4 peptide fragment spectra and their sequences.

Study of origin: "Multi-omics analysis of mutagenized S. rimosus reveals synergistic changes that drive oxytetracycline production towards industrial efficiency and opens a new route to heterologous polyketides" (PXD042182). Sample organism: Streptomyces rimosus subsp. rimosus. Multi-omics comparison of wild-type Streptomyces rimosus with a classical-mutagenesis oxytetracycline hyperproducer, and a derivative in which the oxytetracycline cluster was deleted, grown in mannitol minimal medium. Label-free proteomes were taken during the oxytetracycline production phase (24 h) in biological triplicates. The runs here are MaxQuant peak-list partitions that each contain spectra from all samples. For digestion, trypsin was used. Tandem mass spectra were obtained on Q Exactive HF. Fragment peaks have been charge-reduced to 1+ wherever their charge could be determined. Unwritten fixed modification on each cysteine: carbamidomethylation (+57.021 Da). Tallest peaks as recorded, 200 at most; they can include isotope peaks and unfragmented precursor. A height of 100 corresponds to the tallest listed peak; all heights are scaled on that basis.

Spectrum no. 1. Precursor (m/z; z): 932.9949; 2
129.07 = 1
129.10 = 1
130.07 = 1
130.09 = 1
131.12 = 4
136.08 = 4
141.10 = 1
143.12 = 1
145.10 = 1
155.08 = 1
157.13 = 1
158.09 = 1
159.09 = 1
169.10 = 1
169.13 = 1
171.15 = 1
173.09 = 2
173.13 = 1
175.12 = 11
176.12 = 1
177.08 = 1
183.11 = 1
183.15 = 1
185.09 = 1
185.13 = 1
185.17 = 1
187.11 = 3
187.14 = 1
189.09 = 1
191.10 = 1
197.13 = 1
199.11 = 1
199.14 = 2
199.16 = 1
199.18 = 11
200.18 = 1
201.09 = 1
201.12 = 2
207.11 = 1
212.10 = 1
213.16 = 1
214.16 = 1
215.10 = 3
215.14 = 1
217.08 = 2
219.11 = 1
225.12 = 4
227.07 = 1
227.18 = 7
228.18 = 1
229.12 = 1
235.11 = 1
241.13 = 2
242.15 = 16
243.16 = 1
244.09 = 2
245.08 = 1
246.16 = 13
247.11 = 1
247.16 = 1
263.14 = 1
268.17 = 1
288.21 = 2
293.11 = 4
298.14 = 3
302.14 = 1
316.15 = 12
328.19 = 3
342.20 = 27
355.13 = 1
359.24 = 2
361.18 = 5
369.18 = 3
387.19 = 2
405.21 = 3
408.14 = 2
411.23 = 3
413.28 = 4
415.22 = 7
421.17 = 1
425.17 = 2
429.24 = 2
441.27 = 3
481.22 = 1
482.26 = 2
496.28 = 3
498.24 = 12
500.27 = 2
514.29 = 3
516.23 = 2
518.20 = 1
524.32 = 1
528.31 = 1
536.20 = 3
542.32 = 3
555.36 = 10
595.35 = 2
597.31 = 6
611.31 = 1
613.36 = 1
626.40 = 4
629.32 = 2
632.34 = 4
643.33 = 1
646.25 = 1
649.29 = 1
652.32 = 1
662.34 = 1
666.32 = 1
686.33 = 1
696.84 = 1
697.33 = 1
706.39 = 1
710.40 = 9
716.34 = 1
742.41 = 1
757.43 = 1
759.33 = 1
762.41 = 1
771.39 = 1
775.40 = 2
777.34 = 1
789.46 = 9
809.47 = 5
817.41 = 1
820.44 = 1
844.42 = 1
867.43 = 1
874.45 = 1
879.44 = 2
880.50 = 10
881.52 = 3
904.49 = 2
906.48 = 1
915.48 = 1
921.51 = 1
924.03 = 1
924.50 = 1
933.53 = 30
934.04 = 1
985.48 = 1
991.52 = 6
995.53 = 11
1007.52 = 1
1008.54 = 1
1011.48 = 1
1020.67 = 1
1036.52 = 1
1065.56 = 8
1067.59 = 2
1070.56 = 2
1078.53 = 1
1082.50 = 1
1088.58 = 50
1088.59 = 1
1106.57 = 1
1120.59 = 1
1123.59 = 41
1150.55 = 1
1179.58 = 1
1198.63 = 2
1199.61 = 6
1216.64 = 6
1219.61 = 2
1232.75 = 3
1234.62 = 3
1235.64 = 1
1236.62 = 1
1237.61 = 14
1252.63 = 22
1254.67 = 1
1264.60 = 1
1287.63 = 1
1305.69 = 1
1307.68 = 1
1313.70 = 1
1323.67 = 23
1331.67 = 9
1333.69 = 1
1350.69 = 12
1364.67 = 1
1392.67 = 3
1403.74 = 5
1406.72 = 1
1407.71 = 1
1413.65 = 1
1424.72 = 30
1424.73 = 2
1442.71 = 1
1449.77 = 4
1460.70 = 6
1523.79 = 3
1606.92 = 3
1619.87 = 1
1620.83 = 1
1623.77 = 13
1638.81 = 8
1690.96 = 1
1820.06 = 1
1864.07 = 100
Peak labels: [(158.09, "y1-NH3"), (175.12, "y1"), (176.12, "y1 isotope"), (199.18, "a2"), (200.18, "a2 isotope"), (227.18, "b2"), (228.18, "b2 isotope"), (244.09, "int GAD"), (246.16, "y2"), (247.16, "y2 isotope"), (298.14, "int DVT-H2O"), (302.14, "int TAE"), (316.15, "int DVT"), (328.19, "int IDV"), (342.20, "b3"), (361.18, "y3"), (387.19, "int DVTA"), (413.28, "a4"), (441.27, "b4"), (498.24, "y4"), (542.32, "b5"), (595.35, "b6-H2O"), (597.31, "y5"), (662.34, "y13++"), (710.40, "y6"), (742.41, "b7"), (809.47, "y7"), (880.50, "y8"), (985.48, "b10"), (995.53, "y9"), (1106.57, "y11-NH3"), (1123.59, "y11"), (1234.62, "y12-H2O"), (1252.63, "y12"), (1323.67, "y13"), (1406.72, "y14-H2O"), (1424.72, "y14"), (1523.79, "y15"), (1638.81, "y16")]
Best hit: IIDVTAEGADAVLVHDAR - 99%
Formula: C80H133N23O28
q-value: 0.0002
Protein's organism: Streptomyces rimosus

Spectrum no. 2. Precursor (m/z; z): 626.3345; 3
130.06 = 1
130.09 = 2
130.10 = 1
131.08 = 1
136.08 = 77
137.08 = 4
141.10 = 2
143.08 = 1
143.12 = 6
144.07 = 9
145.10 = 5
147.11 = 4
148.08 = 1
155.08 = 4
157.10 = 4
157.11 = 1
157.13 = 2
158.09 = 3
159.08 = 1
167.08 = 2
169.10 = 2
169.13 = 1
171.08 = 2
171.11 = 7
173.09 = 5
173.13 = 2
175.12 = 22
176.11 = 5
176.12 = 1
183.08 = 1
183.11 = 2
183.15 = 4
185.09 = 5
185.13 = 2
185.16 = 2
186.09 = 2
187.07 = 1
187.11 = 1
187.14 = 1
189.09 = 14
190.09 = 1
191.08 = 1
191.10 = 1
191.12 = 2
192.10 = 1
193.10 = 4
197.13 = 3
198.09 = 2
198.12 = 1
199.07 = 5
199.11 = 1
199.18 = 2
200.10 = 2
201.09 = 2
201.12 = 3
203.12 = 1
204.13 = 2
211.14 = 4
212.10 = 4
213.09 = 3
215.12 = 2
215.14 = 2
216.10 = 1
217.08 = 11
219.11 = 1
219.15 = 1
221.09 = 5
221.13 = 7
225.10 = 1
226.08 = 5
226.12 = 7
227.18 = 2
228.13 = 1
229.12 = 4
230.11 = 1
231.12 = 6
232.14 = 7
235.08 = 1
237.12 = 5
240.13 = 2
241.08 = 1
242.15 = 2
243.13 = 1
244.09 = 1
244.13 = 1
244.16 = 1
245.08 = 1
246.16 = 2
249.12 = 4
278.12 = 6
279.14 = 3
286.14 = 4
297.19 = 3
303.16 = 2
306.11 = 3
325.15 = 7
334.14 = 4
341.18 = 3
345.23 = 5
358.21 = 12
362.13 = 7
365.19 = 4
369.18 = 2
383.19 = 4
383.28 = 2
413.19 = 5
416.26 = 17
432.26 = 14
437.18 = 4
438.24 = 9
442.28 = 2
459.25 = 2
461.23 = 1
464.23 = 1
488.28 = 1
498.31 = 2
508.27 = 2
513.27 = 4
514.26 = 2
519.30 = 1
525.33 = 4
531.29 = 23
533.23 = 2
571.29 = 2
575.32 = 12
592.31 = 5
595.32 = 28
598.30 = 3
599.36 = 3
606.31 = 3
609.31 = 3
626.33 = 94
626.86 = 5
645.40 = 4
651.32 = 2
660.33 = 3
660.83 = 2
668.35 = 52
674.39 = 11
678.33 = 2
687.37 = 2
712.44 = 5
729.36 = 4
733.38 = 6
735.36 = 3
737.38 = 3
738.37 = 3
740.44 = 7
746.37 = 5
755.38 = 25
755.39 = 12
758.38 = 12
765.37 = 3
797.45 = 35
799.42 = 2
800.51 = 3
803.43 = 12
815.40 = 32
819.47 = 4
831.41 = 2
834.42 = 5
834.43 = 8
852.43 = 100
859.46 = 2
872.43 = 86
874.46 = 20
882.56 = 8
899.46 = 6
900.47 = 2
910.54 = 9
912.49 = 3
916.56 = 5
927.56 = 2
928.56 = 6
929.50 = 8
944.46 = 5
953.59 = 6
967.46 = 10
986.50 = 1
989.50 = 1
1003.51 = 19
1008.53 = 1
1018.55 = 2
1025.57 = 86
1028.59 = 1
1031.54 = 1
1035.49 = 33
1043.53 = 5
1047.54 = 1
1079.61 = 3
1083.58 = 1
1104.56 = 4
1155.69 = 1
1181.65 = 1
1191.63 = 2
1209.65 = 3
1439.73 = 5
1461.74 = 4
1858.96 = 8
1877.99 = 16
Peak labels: [(157.11, "y1-H2O"), (158.09, "y1-NH3"), (175.12, "y1"), (176.12, "y1 isotope"), (199.18, "a2"), (227.18, "b2"), (286.14, "int GLD"), (383.28, "b3"), (416.26, "y3"), (498.31, "b4"), (514.26, "y4-NH3"), (531.29, "y4"), (651.32, "y5-NH3"), (668.35, "y5"), (678.33, "int PSHDLQ"), (712.44, "a6"), (737.38, "y6-H2O"), (740.44, "b6"), (755.38, "y6"), (797.45, "b7"), (834.42, "y7-H2O"), (852.43, "y7"), (910.54, "b8"), (967.46, "y8"), (1008.53, "b9-NH3"), (1025.57, "b9"), (1191.63, "b11-H2O"), (1209.65, "b11"), (1461.74, "b13")]
Best hit: LLRDELGLDPSHDLQR - 99%
Formula: C80H133N25O27
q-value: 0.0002
Protein's organism: Streptomyces rimosus

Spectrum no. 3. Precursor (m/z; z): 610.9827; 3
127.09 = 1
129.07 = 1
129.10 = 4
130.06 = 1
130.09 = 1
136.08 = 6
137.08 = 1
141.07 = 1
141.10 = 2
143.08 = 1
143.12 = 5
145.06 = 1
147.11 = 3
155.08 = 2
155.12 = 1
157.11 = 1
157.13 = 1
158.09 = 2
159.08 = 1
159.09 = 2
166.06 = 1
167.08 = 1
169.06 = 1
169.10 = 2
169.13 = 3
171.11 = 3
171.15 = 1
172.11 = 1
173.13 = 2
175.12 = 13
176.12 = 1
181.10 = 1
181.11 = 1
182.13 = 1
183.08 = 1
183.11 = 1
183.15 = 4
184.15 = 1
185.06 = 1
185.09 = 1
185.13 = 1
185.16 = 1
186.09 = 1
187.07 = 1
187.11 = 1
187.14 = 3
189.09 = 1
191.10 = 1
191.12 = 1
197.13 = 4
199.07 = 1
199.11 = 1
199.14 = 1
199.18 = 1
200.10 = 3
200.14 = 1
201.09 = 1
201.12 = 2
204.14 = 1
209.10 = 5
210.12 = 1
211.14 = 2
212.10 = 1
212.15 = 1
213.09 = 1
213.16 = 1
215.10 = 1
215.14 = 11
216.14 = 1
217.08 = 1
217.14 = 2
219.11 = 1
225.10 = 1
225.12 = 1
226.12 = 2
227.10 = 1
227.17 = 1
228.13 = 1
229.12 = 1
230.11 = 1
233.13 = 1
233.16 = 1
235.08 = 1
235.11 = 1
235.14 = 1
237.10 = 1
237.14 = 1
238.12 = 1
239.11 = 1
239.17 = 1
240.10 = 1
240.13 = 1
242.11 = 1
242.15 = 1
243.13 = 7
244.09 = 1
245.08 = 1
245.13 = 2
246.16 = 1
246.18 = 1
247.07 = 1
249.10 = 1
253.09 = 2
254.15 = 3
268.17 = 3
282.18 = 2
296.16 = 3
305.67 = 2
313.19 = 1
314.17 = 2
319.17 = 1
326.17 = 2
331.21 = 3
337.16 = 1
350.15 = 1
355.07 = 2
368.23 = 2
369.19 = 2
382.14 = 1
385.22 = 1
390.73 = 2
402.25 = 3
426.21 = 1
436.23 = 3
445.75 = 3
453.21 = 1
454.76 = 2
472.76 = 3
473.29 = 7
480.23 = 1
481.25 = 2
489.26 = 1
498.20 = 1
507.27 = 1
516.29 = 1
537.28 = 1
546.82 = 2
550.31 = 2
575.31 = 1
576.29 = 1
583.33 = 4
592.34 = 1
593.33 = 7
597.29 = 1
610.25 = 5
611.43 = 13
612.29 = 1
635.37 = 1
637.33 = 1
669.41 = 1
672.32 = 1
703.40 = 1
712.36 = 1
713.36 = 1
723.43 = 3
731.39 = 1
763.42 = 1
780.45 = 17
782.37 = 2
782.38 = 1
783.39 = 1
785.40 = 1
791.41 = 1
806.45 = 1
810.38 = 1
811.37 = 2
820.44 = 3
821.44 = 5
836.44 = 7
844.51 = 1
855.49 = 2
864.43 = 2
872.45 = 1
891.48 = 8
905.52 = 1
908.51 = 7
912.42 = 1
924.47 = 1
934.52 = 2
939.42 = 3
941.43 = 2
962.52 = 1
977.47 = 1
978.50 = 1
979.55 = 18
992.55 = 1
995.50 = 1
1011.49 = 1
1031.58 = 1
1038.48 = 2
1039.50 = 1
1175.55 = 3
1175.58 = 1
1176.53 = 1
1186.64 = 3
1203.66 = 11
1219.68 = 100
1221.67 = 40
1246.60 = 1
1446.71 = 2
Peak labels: [(136.08, "Y immonium"), (137.08, "Y immonium isotope"), (143.12, "a2"), (157.11, "y1-H2O"), (158.09, "y1-NH3"), (171.11, "b2"), (175.12, "y1"), (176.12, "y1 isotope"), (254.15, "b3-H2O"), (810.38, "y6"), (939.42, "y7"), (1038.48, "y8"), (1175.55, "y9"), (1446.71, "y12")]
Best hit: GITISIAHVEYQTENR - 90%
Formula: C79H127N23O27
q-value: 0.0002
Protein's organism: Streptomyces rimosus

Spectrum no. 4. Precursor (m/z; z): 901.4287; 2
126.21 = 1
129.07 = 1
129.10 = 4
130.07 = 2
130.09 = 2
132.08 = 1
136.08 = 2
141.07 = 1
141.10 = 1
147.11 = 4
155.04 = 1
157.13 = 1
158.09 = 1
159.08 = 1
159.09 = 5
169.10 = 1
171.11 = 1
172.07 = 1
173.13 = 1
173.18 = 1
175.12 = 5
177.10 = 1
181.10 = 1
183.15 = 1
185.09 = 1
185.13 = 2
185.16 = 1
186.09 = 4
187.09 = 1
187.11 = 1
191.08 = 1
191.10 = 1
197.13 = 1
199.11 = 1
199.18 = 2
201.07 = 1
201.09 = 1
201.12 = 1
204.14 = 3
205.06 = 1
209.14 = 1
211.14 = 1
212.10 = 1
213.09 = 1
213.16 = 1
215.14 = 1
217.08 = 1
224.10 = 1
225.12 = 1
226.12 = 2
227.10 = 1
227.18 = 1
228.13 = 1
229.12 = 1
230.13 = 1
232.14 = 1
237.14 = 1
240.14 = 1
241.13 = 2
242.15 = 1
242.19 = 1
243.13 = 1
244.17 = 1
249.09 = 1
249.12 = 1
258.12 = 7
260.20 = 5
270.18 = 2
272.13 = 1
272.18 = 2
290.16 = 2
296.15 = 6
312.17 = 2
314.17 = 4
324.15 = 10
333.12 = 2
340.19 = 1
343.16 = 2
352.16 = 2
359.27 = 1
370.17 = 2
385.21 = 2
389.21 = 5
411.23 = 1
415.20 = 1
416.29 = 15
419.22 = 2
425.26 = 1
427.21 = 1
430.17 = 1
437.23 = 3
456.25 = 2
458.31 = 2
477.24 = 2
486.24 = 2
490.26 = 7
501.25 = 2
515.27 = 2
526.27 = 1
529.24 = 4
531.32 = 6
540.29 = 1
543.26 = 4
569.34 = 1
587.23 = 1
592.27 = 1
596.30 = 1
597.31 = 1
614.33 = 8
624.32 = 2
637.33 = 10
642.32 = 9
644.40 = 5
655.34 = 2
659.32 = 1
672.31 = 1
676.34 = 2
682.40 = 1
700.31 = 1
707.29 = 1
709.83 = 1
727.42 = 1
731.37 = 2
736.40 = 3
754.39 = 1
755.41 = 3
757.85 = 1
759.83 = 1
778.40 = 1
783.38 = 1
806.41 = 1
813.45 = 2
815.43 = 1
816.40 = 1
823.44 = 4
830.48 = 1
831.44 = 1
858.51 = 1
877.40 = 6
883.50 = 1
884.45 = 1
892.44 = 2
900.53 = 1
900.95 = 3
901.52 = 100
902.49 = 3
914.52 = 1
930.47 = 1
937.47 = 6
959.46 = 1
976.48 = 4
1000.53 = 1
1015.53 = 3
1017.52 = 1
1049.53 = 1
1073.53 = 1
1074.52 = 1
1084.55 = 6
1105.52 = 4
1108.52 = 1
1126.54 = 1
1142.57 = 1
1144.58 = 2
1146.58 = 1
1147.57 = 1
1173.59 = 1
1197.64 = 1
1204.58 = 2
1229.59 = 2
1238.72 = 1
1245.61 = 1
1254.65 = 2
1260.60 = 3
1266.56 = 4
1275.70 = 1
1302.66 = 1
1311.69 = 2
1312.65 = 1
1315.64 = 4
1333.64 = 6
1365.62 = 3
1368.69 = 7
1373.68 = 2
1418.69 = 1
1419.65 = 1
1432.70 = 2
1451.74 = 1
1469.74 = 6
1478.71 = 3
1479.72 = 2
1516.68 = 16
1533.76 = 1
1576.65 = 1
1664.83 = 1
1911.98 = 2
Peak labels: [(129.07, "b2"), (129.10, "y1-H2O"), (130.09, "y1-NH3"), (147.11, "y1"), (158.09, "a3"), (172.07, "int GGG"), (186.09, "b3"), (187.11, "y2-NH3"), (204.14, "y2"), (228.13, "int GGL"), (333.12, "b4"), (370.17, "b5-CH4SO"), (389.21, "y4"), (490.26, "y5"), (587.23, "b8-H2O"), (637.33, "y6"), (676.34, "y14-NH3++"), (700.31, "b9-H2O"), (736.40, "y7"), (806.41, "y8-NH3"), (823.44, "y8"), (892.44, "precursor-H2O++"), (937.47, "y9"), (1084.55, "y10"), (1197.64, "y11"), (1254.65, "y12"), (1311.69, "y13"), (1368.69, "y14"), (1451.74, "y15-H2O"), (1469.74, "y15")]
Best hit: GAGM[+15.9949]TGGGLFNSVFTGQGK - 99%
Formula: C77H120N22O26S
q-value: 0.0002
Protein's organism: Streptomyces rimosus